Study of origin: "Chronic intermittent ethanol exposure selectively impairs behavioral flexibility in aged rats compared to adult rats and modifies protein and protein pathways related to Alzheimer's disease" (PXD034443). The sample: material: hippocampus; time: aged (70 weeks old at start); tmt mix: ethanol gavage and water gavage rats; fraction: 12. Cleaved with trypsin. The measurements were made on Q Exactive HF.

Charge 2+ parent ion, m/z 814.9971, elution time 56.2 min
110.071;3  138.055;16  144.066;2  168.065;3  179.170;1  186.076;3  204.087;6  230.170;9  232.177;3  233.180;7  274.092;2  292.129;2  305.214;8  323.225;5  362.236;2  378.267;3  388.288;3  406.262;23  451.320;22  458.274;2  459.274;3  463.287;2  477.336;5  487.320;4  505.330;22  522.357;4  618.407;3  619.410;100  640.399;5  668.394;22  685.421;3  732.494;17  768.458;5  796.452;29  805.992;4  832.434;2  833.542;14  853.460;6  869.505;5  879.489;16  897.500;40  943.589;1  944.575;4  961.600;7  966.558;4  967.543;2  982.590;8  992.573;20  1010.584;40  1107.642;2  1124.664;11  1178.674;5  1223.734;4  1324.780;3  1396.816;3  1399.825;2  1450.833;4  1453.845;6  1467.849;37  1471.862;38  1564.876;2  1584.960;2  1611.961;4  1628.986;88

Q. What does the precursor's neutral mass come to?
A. By the relation M = (m/z − 1.00728) × 2, M is 1627.980 Da.

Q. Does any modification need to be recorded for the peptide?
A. Yes, this peptide has a TMTpro tag on the N-terminus and a TMTpro tag on K9.

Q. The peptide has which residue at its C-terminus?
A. K (lysine).

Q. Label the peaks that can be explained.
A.
451.32	y(1) +K[+304.2071]
522.36	y(2) +A
619.41	y(3) +P
732.49	y(4) +L
833.54	y(5) +T
961.60	y(6) +Q
1124.66	y(7) +Y
1223.73	y(8) +V
406.26	b(1) +[+304.2071]-T
505.33	b(2) +V
668.39	b(3) +Y
796.45	b(4) +Q
897.50	b(5) +T
1010.58	b(6) +L
1107.64	b(7) +P
1178.67	b(8) +A
943.59	y(6)-H2O
944.58	y(6)-NH3
487.32	b(2)-H2O
879.49	b(5)-H2O
992.57	b(6)-H2O
378.27	a(1)
477.34	a(2)
640.40	a(3)
768.46	a(4)
869.51	a(5)
982.59	a(6)
805.99	precursor-H2O++
1628.99	precursor
292.13	YQ internal
305.21	tag ion

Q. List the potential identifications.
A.
1. [+304.2071]-TVYQTLPAK[+304.2071] (confidence 99%)

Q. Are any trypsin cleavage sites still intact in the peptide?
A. No site was missed.

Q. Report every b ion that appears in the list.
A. b1, b2, b3, b4, b5, b6, b7 and b8.